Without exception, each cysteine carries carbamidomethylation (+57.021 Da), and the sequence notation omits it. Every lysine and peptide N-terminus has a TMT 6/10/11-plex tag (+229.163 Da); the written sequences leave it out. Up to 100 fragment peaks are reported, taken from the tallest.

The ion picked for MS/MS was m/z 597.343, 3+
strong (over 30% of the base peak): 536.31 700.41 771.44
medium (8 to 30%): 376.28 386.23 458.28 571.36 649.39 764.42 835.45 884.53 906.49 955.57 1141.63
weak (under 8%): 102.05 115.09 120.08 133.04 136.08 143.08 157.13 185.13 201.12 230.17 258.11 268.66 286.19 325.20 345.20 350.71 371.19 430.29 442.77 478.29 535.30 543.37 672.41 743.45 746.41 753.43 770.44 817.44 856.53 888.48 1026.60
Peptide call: DILEAIAADLCK
Probability correct: 99%
Alternative assignments: none in contention
Modified residues: only the fixed ones
Share of listed intensity explained: 92%
Bond coverage: 11 of 11
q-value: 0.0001
Protein match: Aldehyde dehydrogenase (ALDH3A2, A0ABI7XY13)
Precursor neutral mass: 1789.007 Da
Order not fixed by the main ion series: none
Explained peaks: 102.05 -> immonium E, 115.09 -> internal AA-28, 133.04 -> immonium C(cam), 143.08 -> internal AA, 157.13 -> internal AI-28, 185.13 -> internal AI, 230.17 -> cleaved tag, 258.11 -> internal AAD, 268.66 -> y2(2+), 325.20 -> y3(2+), 345.20 -> b1, 371.19 -> internal IAAD, 376.28 -> y1, 430.29 -> a2, 458.28 -> b2, 536.31 -> y2, 543.37 -> a3, 571.36 -> b3, 649.39 -> y3, 672.41 -> a4, 700.41 -> b4, 743.45 -> a5, 746.41 -> y4-18, 753.43 -> b5-18, 764.42 -> y4, 771.44 -> b5, 817.44 -> y5-18, 835.45 -> y5, 856.53 -> a6, 884.53 -> b6, 888.48 -> y6-18, 906.49 -> y6, 955.57 -> b7, 1026.60 -> b8, 1141.63 -> b9

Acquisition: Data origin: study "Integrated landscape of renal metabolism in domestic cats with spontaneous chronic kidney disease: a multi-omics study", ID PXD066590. The sample derives from Felis catus. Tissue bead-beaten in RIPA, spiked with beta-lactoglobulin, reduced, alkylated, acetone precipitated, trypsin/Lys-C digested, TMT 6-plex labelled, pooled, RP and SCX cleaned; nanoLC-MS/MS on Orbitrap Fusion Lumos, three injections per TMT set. The sample: material: kidney medulla. The protease used was trypsin. The spectra were recorded on Orbitrap Fusion Lumos.